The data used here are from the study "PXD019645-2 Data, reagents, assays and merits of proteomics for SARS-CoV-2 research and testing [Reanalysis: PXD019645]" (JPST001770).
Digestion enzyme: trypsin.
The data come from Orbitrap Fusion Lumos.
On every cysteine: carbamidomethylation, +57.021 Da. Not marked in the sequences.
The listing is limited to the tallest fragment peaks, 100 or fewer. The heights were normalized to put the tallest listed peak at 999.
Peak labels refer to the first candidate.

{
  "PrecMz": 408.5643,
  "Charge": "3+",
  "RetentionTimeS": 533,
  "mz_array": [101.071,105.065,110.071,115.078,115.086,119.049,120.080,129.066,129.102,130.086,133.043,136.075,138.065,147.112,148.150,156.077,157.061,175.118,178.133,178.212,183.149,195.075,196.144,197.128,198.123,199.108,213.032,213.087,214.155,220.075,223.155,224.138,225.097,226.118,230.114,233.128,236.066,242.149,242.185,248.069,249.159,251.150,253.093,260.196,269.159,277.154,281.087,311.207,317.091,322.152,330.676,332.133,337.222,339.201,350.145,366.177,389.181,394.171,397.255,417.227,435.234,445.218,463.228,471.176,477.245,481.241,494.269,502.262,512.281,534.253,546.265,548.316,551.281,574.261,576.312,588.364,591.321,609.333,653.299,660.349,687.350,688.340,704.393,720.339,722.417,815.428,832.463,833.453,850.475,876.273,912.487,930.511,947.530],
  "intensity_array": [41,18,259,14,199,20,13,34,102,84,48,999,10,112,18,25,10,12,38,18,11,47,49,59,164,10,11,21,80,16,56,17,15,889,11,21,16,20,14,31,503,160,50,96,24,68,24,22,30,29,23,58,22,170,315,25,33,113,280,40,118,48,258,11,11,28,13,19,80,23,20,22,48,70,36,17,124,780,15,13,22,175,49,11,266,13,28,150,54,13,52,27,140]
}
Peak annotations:
y(1)	147.112
y(2)	260.196
y(3)	397.255
y(4)	512.281
y(5)	609.333
y(6)	722.417
y(7)	850.475
y(8)	947.530
b(2)	277.154
b(4)	502.262
y(1)-H2O	129.102
y(1)-NH3	130.086
y(2)-H2O	242.185
y(4)-H2O	494.269
y(5)-H2O	591.321
y(7)-H2O	832.463
y(7)-NH3	833.453
y(7)-NH3^2	417.227
a(2)	249.159
int(PQ-CO)	198.123
int(PD)	213.087
int(QI-CO)	214.155
int(HL-CO)	223.155
int(DH-CO)	225.097
int(PQ)	226.118
int(QI)	242.149
int(HL)	251.150
int(DH)	253.093
int(PQI)	339.201
int(PDH)	350.145
int(DHL)	366.177
int(YPQ)	389.181
int(IPDH)	463.228
int(PQIPD)	551.281
int(PQIPDH)	688.340
imm. Q	101.071
imm. H	110.071
imm. Y	136.075
Likeliest peptide: IYPQIPDHLK
Confidence: moderate, 80%
Also possible: IYPQLPDHLK (very weak, 20%)
The sequence fits with Ile and with Leu.